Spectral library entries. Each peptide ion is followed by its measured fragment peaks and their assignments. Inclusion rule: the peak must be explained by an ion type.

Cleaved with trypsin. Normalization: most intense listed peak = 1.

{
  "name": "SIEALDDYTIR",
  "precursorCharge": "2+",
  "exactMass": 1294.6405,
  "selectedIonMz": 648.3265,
  "mz_array": [102.05, 136.08, 173.09, 173.13, 175.12, 183.11, 201.09, 201.12, 229.12, 330.17, 389.25, 401.20, 552.32, 667.34, 782.37, 895.45, 966.48, 1077.52, 1095.54],
  "intensity_array": [0.04, 0.15, 0.03, 1.00, 0.08, 0.03, 0.03, 0.44, 0.07, 0.12, 0.03, 0.02, 0.13, 0.15, 0.24, 0.16, 0.18, 0.03, 0.19],
  "ann": ["imm. E", "imm. Y", "internal EA-CO", "a2+", "y1+", "b2-H2O+", "internal EA", "b2+", "internal LD", "b3+", "y3+", "b4+", "y4+", "y5+", "y6+", "y7+", "y8+", "y9-H2O+", "y9+"]
}
Estimated probability: 0.99